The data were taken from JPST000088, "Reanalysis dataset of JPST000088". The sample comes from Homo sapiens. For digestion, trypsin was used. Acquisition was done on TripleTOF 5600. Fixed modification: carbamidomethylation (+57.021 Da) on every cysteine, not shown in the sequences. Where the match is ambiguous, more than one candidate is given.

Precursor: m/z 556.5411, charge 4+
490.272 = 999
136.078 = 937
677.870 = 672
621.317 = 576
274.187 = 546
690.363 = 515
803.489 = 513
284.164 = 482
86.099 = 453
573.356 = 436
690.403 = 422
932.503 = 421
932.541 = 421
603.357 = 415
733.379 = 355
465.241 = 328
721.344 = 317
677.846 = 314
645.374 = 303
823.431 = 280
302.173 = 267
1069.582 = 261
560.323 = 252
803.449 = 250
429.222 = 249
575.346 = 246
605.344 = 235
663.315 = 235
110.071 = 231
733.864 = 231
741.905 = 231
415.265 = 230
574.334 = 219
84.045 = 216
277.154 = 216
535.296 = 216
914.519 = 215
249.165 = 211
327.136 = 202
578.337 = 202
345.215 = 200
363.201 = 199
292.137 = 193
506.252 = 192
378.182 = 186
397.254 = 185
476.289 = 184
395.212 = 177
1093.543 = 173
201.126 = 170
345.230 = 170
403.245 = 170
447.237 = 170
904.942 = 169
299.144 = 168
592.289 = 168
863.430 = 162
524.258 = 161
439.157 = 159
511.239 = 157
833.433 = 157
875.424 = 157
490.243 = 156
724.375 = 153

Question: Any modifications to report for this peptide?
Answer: No modifications to list.

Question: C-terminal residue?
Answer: Arginine (R)

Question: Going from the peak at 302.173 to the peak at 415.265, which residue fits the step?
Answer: The step is 113.092; leucine or isoleucine (L/I) has residue mass 113.084 and matches it.

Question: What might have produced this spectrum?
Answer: ISTLYYQLGDHELSLSEVR (99%)

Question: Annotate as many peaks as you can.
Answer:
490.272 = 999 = y4
136.078 = 937 = Y immonium
677.870 = 672 = ?
621.317 = 576 = y11(2+)
274.187 = 546 = y2
690.363 = 515 = ?
803.489 = 513 = ?
284.164 = 482 = b3-H2O
86.099 = 453 = L/I immonium
573.356 = 436 = ?
690.403 = 422 = ?
932.503 = 421 = y8
932.541 = 421 = ?
603.357 = 415 = y5
733.379 = 355 = y13-NH3(2+)
465.241 = 328 = ?
721.344 = 317 = ?
677.846 = 314 = y12(2+)
645.374 = 303 = ?
823.431 = 280 = y14(2+)
302.173 = 267 = b3
1069.582 = 261 = y9
560.323 = 252 = ?
803.449 = 250 = y7
429.222 = 249 = ?
575.346 = 246 = ?
605.344 = 235 = ?
663.315 = 235 = ?
110.071 = 231 = H immonium
733.864 = 231 = ?
741.905 = 231 = ?
415.265 = 230 = b4
574.334 = 219 = ?
84.045 = 216 = E-H2O immonium
277.154 = 216 = ?
535.296 = 216 = y9(2+)
914.519 = 215 = ?
249.165 = 211 = ?
327.136 = 202 = ?
578.337 = 202 = ?
345.215 = 200 = ?
363.201 = 199 = ?
292.137 = 193 = ?
506.252 = 192 = ?
378.182 = 186 = ?
397.254 = 185 = b4-H2O
476.289 = 184 = ?
395.212 = 177 = ?
1093.543 = 173 = ?
201.126 = 170 = b2
345.230 = 170 = ?
403.245 = 170 = ?
447.237 = 170 = ?
904.942 = 169 = y15(2+)
299.144 = 168 = ?
592.289 = 168 = ?
863.430 = 162 = ?
524.258 = 161 = ?
439.157 = 159 = internal-GDHE
511.239 = 157 = ?
833.433 = 157 = ?
875.424 = 157 = ?
490.243 = 156 = ?
724.375 = 153 = ?

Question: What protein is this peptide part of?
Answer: DnaJ homolog subfamily C member 3 (DNAJC3, Q13217), residues 228 to 246.